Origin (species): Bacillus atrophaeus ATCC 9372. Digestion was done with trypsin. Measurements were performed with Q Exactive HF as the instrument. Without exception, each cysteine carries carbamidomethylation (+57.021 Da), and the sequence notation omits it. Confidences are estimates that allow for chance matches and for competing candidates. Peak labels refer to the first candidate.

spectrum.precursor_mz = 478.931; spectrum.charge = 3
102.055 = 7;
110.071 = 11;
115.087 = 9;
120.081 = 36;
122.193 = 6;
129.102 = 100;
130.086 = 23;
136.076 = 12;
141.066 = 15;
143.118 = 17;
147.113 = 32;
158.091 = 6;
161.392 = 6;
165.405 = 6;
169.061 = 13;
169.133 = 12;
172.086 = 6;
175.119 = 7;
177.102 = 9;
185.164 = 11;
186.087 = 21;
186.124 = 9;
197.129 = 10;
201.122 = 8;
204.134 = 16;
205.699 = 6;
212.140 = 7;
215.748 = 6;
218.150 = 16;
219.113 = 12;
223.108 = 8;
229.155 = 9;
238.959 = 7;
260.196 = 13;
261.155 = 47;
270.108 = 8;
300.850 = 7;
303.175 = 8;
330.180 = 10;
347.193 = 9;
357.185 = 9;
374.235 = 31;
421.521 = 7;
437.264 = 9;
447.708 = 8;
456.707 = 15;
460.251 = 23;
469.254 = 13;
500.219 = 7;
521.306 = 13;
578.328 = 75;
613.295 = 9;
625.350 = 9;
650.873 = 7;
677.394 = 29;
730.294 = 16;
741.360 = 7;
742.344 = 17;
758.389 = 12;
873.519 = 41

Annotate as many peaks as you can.
129.10 y(1)-H2O | 578.33 y(6) | 261.16 y(3) | 873.52 y(9) | 120.08 imm. F | 147.11 y(1) | 374.24 y(4) | 677.39 y(7) | 130.09 y(1)-NH3 | 186.09 b(2) | 204.13 y(2) | 521.31 y(5) | 169.06 b(2)-NH3 | 758.39 b(7) | 169.13 int. PV-CO | 197.13 int. PV | 437.26 y(9)²⁺ | 625.35 y(12)²⁺ | 186.12 y(2)-H2O | 741.36 b(7)-NH3 | 158.09 a(2)

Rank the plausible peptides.
ANM[+15.9949]TKPVVGFIGGK
Confidence in the match: very high
Other contenders: none

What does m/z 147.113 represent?
The peak at m/z 147.113 belongs to y(1), i.e. the last residue (K), charge 1+.